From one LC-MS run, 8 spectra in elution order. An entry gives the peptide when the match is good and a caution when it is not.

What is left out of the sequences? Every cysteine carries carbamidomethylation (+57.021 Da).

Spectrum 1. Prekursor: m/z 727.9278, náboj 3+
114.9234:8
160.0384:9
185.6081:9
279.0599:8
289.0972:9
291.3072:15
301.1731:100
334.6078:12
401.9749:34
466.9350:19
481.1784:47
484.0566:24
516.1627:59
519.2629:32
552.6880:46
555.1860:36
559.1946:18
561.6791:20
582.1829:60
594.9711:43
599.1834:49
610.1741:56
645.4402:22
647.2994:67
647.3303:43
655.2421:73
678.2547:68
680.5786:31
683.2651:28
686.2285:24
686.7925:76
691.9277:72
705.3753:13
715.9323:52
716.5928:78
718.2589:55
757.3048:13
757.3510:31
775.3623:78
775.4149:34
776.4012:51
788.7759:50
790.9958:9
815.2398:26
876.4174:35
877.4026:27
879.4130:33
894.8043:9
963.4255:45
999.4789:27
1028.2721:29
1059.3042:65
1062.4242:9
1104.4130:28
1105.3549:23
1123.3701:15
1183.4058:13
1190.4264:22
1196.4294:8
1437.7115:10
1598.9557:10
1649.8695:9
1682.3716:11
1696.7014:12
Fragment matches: y(6) at 647.2994, y(7) at 775.3623, y(8) at 876.4174, y(9) at 963.4255, b(6) at 815.2398, b(8) at 1059.3042, b(9)++ at 610.1741, y(7)-H2O at 757.3510, b(8)-H3PO4++ at 481.1784
ID: CRS[Phospho]DSEDECSTQEADGQK
How sure: weak
Lower-ranked matches: CRSDS[Phospho]EDECSTQEADGQK [weak]

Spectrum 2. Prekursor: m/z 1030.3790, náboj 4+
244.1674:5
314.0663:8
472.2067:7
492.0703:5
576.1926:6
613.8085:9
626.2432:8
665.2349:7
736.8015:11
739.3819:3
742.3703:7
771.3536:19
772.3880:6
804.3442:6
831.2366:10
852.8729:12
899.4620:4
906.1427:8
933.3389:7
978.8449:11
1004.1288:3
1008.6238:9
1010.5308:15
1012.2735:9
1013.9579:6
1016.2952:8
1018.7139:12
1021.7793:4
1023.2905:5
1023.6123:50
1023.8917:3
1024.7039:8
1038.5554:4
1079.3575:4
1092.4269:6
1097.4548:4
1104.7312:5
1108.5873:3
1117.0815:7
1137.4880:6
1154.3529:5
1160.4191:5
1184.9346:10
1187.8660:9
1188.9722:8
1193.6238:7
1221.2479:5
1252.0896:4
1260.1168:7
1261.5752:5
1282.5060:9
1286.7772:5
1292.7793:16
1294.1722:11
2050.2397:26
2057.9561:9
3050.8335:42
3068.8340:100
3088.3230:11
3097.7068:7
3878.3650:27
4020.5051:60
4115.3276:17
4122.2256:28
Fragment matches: y(2) at 244.1674, y(7) at 771.3536, y(8) at 899.4620, b(5) at 472.2067, b(7)-H2O at 626.2432
ID: LGGDEDGY[Phospho]EEEEDENSRQSEDDDS[Phospho]ETEKPEADDPK
How sure: very weak
Lower-ranked matches: LGGDEDGY[Phospho]EEEEDENSRQS[Phospho]EDDDSETEKPEADDPK [very weak]; LGGDEDGY[Phospho]EEEEDENS[Phospho]RQSEDDDSETEKPEADDPK [very weak]; LGGDEDGYEEEEDENSRQS[Phospho]EDDDS[Phospho]ETEKPEADDPK [very weak]

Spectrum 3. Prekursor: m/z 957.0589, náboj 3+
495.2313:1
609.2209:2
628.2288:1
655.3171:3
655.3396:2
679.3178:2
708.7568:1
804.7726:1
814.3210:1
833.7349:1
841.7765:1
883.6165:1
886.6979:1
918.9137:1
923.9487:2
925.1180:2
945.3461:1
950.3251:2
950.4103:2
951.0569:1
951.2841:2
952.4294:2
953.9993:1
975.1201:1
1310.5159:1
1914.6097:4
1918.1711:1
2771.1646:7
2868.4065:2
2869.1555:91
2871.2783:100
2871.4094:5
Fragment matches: b(6) at 679.3178, precursor-H2O+++ at 951.0569, precursor at 2869.1555
ID: LHNENAEMDSDSSSSGTETDLHGS[Phospho]LR
How sure: very weak
Lower-ranked matches: LHNENAEMDSDSSSS[Phospho]GTETDLHGSLR [very weak]; LHNENAEMDSDSSS[Phospho]SGTETDLHGSLR [very weak]; LHNENAEMDSDSSSSGTET[Phospho]DLHGSLR [very weak]

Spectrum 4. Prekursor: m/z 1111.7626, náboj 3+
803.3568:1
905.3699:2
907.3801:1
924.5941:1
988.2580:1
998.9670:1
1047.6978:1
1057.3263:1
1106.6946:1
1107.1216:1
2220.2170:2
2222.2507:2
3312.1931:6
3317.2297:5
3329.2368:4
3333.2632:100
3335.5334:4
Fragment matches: y(6) at 803.3568, precursor at 3333.2632
ID: GYNHGQGSYSYSNSYNS[Phospho]PGGGGGSDYNYESK
How sure: very weak
Lower-ranked matches: GYNHGQGSY[Phospho]SYSNSYNSPGGGGGSDYNYESK [very weak]; GYNHGQGSYSY[Phospho]SNSYNSPGGGGGSDYNYESK [very weak]; GYNHGQGSYSYSNSY[Phospho]NSPGGGGGSDYNYESK [very weak]

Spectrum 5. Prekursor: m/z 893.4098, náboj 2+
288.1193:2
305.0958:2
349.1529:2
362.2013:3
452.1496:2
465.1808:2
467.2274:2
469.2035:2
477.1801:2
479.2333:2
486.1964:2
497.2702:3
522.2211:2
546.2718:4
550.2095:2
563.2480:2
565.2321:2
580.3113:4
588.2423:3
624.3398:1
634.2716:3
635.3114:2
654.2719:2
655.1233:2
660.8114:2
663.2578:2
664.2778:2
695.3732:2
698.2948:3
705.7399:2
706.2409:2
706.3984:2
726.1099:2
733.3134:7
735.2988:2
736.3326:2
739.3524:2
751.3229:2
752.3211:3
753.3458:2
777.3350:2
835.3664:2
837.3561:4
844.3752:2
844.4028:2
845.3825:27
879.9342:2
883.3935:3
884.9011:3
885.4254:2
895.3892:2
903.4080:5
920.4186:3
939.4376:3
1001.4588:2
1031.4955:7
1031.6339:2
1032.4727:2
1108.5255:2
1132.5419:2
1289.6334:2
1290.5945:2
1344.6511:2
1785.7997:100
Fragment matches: y(4) at 362.2013, y(6) at 624.3398, y(7) at 739.3524, y(11) at 1108.5255, b(5) at 497.2702, b(6)-H3PO4 at 580.3113, precursor-H3PO4++ at 844.4028, precursor-NH3++ at 884.9011, precursor at 1785.7997
ID: LPSAQT[Phospho]PNGTDYVASGK
How sure: strong
Lower-ranked matches: none in contention
Mods: phosphorylation on T6
Molecular formula: C73H117N20O30P
Bonds covered: 5 of 16

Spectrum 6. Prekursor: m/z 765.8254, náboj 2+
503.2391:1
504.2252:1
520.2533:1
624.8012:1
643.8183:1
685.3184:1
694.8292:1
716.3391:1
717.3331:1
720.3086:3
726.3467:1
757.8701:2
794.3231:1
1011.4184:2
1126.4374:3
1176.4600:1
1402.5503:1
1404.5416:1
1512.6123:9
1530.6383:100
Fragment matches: y(7) at 1011.4184, y(8) at 1126.4374, y(10) at 1402.5503, b(6)-H2O at 794.3231, precursor at 1530.6383
ID: KFEDEYSEY[Phospho]LK
How sure: weak
Lower-ranked matches: KFEDEY[Phospho]SEYLK [very weak]; KFEDEYS[Phospho]EYLK [very weak]

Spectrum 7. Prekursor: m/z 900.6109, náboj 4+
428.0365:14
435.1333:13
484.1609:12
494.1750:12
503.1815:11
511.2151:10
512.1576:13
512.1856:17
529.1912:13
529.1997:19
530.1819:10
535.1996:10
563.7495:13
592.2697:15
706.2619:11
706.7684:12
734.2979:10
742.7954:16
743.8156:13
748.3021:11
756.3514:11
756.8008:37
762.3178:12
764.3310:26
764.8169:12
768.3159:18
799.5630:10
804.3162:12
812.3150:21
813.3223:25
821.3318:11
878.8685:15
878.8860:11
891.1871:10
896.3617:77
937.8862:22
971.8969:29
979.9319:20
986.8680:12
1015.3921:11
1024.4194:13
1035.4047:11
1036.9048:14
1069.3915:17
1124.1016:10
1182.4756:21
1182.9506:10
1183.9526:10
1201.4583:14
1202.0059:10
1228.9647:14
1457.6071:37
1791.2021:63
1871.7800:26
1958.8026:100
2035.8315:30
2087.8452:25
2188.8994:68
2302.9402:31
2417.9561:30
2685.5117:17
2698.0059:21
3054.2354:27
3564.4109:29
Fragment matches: y(14)++ at 764.3310, y(16)++ at 878.8860, y(17) at 1871.7800, y(18) at 1958.8026, y(19) at 2087.8452, y(20) at 2188.8994, y(21) at 2302.9402, y(21)+++ at 768.3159, y(22) at 2417.9561, y(27)+++ at 1024.4194, b(5) at 529.1912, b(9) at 1069.3915, b(10) at 1182.4756, y(19)-H2O++ at 1035.4047, y(27)-NH3 at 3054.2354, b(5)-NH3 at 512.1576, precursor-NH3++++ at 896.3617, int. PDSNP at 511.2151
ID: DPDSNPY[Phospho]SLLDNTESDQTADTDASESHHSTNR
How sure: strong
Lower-ranked matches: none in contention
Mods: phosphorylation on Y7
Molecular formula: C140H212N43O67P
Bonds covered: 10 of 31

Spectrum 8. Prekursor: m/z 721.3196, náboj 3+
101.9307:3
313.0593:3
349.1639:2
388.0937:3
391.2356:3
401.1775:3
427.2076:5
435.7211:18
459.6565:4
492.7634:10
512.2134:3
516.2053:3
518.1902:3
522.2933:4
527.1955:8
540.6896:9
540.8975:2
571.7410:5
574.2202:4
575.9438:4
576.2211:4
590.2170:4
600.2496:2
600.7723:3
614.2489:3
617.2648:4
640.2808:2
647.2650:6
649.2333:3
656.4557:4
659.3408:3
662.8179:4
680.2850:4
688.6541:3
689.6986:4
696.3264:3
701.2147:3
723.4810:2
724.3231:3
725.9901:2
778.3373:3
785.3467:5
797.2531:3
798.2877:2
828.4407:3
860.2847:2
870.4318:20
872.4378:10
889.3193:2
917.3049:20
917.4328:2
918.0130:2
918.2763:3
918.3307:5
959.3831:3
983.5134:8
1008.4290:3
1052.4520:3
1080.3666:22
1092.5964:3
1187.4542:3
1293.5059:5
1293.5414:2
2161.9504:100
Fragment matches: y(3) at 391.2356, y(5) at 659.3408, y(7) at 870.4318, y(7)++ at 435.7211, y(8) at 983.5134, b(3) at 401.1775, b(5) at 617.2648, b(6) at 860.2847, b(7) at 917.3049, b(8) at 1080.3666, b(8)++ at 540.6896, b(9)++ at 590.2170, b(16)++ at 1008.4290, y(7)-NH3++ at 427.2076, b(4)-H2O at 512.2134, precursor-H3PO4+++ at 688.6541, precursor at 2161.9504, int. PNH at 349.1639, int. SY[Phospho]G at 388.0937, int. PNHMML at 724.3231
ID: REDESY[Phospho]GYVLPNHMMLK
How sure: very strong
Lower-ranked matches: none in contention
Mods: phosphorylation on Y6
Molecular formula: C91H141N24O31PS2
Bonds covered: 10 of 16

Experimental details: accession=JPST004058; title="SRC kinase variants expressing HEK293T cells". Organism: Homo sapiens. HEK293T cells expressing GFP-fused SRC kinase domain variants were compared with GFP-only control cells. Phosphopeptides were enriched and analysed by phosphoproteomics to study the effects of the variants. Experimental condition: strain: HEK293T; material: cell lysate; extract: TiO2 phosphopeptide enrichment. The proteins were cleaved with trypsin.